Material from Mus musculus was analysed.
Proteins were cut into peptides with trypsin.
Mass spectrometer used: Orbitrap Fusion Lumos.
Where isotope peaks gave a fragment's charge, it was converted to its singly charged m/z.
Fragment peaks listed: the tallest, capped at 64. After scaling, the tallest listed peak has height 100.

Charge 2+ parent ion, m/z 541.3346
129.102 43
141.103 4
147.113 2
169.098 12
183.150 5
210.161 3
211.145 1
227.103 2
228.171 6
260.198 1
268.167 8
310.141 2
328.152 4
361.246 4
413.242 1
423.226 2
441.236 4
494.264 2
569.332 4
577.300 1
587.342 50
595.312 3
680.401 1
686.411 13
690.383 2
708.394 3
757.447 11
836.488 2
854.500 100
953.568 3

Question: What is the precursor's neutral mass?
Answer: The value is 1080.655 Da, the product of (m/z − 1.00728) and 2.

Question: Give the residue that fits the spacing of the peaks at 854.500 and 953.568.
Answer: Observed difference: 99.068. Matching residue: valine (V). Residue mass: 99.068.

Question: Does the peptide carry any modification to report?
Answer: Modifications to report: none.

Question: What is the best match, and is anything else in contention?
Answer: KVPAVPETLK - high

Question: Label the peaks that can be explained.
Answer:
m/z 147.113: y1
m/z 260.198: y2
m/z 361.246: y3
m/z 587.342: y5
m/z 686.411: y6
m/z 757.447: y7
m/z 854.500: y8
m/z 953.568: y9
m/z 228.171: b2
m/z 129.102: y1-H2O
m/z 569.332: y5-H2O
m/z 836.488: y8-H2O
m/z 210.161: b2-H2O
m/z 211.145: b2-NH3
m/z 141.103: int. PA-CO
m/z 169.098: int. PA
m/z 227.103: int. PE
m/z 268.167: int. VPA
m/z 310.141: int. PET-H2O
m/z 328.152: int. PET
m/z 441.236: int. PETL
m/z 494.264: int. PAVPE
m/z 595.312: int. PAVPET

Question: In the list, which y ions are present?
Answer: y1, y2, y3, y5, y6, y7, y8 and y9.

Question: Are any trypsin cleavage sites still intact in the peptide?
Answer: Yes: after K1 (1 in all).

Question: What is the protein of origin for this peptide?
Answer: Large ribosomal subunit protein uL30 (Rpl7, P14148), residues 32 to 41.